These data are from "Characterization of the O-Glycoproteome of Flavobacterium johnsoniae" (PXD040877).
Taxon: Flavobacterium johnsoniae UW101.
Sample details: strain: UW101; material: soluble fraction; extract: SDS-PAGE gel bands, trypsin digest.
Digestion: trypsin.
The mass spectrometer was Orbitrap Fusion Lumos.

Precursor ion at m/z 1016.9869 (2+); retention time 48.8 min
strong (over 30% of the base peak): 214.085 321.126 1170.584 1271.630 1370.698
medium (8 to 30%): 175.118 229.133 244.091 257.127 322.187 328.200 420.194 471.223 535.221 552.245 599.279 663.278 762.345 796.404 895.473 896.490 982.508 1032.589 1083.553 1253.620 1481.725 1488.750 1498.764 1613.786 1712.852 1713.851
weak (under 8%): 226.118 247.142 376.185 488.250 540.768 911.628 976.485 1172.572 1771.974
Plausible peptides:
1. (+26.02)-FM(+15.99)VDQVTSTSVNFNVFR (good)
Monoisotopic mass: 2031.9724 Da | Error: -6.5 ppm | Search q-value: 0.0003 | Organism: Flavobacterium johnsoniae | Measured neutral mass: 2031.959 Da | Order taken from the database: F1-M2, N12-V15
Labelled peaks: 321.126 b2, 1271.630 y11, 1170.584 y10, 1370.698 y12, 535.221 b4, 420.194 b3, 982.508 y8, 663.278 b5, 1083.553 y9, 1498.764 y13, 1713.851 y15 isotope, 471.223 b4-CH4SO, 1613.786 y14, 175.118 y1, 895.473 y7, 1481.725 y13-NH3, 599.279 b5-CH4SO, 322.187 y2, 796.404 y6, 257.127 b2-CH4SO, 1712.852 y15, 1253.620 y11-H2O, 762.345 b6, 244.091 int(DQ), 247.142 int(VF)